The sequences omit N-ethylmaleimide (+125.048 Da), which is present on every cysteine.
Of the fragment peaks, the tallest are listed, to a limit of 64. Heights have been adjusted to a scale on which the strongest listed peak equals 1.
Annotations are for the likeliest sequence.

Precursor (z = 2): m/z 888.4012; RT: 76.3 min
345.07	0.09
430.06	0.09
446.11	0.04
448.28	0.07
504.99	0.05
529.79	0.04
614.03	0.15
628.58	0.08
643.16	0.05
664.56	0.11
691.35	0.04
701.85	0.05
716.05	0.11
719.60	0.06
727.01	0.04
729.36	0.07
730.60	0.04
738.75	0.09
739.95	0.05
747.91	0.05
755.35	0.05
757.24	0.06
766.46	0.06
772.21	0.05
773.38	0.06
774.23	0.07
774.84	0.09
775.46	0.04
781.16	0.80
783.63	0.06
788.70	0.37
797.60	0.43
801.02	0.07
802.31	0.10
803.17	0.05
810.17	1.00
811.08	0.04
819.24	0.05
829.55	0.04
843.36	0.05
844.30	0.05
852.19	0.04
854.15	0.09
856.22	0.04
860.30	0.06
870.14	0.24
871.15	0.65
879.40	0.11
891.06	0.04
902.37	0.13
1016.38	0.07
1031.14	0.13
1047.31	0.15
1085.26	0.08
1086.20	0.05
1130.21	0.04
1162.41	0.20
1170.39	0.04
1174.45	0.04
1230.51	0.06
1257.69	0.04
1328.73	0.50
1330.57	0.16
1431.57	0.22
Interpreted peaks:
345.07	y2 +YY
446.11	y3 +T
614.03	y5 +PA
729.36	y6 +D
1016.38	y8 +MR
1230.51	y10 +DV
810.17	y13(2+) +PEY
1047.31	b9
1162.41	b10 +D
1330.57	b12 +PA
1431.57	b13 +T
797.60	b14(2+) +Y
643.16	b6-18
879.40	precursor-18(2+)
Candidate: GVPEYDVMRDPATYY [0.99]
PTMs: none
Calculated monoisotopic mass: 1774.7872 Da
Precursor error: +0.3 ppm
Share of listed intensity explained: 34%
Bonds covered: 8 of 14
Neutral mass: 1774.788 Da

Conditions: Digestion of the proteins employed trypsin. Instrument = Orbitrap Fusion Lumos; fragmentation = CID. MS2 resolution: low (0.5 m/z tolerance).